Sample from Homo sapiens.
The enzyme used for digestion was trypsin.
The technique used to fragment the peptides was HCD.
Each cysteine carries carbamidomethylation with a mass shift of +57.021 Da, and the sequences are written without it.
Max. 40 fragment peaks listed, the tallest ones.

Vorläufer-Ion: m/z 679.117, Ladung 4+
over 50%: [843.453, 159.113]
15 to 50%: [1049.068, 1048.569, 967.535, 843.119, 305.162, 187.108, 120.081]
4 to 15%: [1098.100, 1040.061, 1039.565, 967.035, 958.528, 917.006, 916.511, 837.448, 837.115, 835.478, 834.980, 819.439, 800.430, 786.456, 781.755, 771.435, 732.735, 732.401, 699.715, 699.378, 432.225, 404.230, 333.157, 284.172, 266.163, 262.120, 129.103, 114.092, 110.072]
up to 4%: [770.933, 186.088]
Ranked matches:
* SVAGGFVYTYKLVNNGEKLEFLHK (highly likely)
Elemental formula: C127H193N31O35
Share of listed intensity explained: 89%
Backbone bonds with an ion: 11 of 23
Species: Homo sapiens
Measured neutral mass: 2712.439 Da
Matched peaks: 284.172 = y2 | 786.456 = y6 | 770.933 = y13(2+) | 834.980 = y14(2+) | 916.511 = y15(2+) | 967.035 = y16(2+) | 1048.569 = y17(2+) | 699.378 = y17(3+) | 1098.100 = y18(2+) | 732.401 = y18(3+) | 800.430 = y20(3+) | 819.439 = y21(3+) | 843.119 = y22(3+) | 187.108 = b2 | 129.103 = y1-H2O | 266.163 = y2-H2O | 958.528 = y16-NH3(2+) | 1039.565 = y17-H2O(2+) | 1040.061 = y17-NH3(2+) | 159.113 = a2 | 186.088 = int AGG | 262.120 = int GGF | 333.157 = int AGGF | 110.072 = immonium H | 120.081 = immonium F | 699.715 = y17(3+)+i | 732.735 = y18(3+)+i | 771.435 = y13(2+)+i | 835.478 = y14(2+)+i | 843.453 = y22(3+)+i | 917.006 = y15(2+)+i | 967.535 = y16(2+)+i | 1049.068 = y17(2+)+i